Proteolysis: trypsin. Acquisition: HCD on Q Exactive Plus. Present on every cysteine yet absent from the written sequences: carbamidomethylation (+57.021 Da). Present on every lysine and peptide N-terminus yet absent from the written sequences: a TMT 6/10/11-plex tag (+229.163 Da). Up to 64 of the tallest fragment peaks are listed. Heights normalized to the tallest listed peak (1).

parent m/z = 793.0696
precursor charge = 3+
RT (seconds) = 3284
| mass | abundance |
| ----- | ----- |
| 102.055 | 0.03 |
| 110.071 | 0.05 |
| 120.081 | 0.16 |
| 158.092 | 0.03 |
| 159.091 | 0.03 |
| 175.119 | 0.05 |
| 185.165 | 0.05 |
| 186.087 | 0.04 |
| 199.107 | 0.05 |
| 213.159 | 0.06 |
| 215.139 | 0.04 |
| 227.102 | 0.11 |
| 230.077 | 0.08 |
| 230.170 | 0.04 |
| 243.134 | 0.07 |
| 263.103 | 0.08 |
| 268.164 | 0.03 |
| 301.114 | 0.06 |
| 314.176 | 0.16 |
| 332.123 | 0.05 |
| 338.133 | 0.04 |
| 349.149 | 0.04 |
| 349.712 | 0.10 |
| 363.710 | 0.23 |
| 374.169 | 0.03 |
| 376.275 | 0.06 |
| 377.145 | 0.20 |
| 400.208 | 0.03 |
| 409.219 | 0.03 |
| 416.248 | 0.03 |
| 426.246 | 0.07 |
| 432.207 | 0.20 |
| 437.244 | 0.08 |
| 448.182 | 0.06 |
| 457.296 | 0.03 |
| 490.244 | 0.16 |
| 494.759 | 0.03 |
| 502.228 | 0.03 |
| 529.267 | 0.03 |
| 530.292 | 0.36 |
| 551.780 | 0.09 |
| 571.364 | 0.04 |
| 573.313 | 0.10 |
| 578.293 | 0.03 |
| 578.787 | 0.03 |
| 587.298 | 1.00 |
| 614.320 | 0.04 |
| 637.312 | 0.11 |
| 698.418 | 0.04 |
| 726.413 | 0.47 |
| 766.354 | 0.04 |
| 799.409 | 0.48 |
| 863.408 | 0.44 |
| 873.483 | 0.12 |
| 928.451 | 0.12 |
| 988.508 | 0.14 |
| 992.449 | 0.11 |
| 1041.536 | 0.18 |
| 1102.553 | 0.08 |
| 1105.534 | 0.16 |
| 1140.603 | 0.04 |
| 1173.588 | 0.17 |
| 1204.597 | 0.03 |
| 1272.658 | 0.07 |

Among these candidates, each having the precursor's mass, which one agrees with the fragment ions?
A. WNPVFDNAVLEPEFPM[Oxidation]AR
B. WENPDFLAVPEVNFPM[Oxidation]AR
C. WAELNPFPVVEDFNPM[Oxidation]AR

A.

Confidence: almost certain, 99%
Peak labels:
| m/z | ion |
|---|---|
| 799.41 | y7-CH4SO+ |
| 726.41 | b4+ |
| 863.41 | y7+ |
| 530.29 | b2+ |
| 432.21 | y7++ |
| 377.15 | int. FDN |
| 1041.54 | y9-CH4SO+ |
| 1173.59 | b8+ |
| 120.08 | imm F |
| 1105.53 | y9+ |
| 490.24 | y4+ |
| 988.51 | b6+ |
| 873.48 | b5+ |
| 928.45 | y8-CH4SO+ |
| 227.10 | int. EP |
| 992.45 | y8+ |
| 637.31 | y5+ |
| 573.31 | y5-CH4SO+ |
| 263.10 | int. FD |
| 1102.55 | b7+ |
| 230.08 | int. DN |
| 1272.66 | b9+ |
| 426.25 | y4-CH4SO+ |
| 243.13 | int. LE |
| 301.11 | int. DNA |
| 213.16 | int. VL |
| 448.18 | int. FDNA |
| 185.17 | int. VL-CO |
| 175.12 | y1+ |
| 199.11 | int. EP-CO |
| 215.14 | int. LE-CO |
| 1140.60 | y10-CH4SO+ |
| 766.35 | y6+ |
| 698.42 | a4+ |
| 230.17 | whole tag |
| 186.09 | int. NA |
| 159.09 | imm W |
| 374.17 | int. PEF |
| 400.21 | y7-CH4SO++ |
| 416.25 | b1+ |
| 1204.60 | y10+ |
| 158.09 | y1-NH3+ |
| 102.06 | imm E |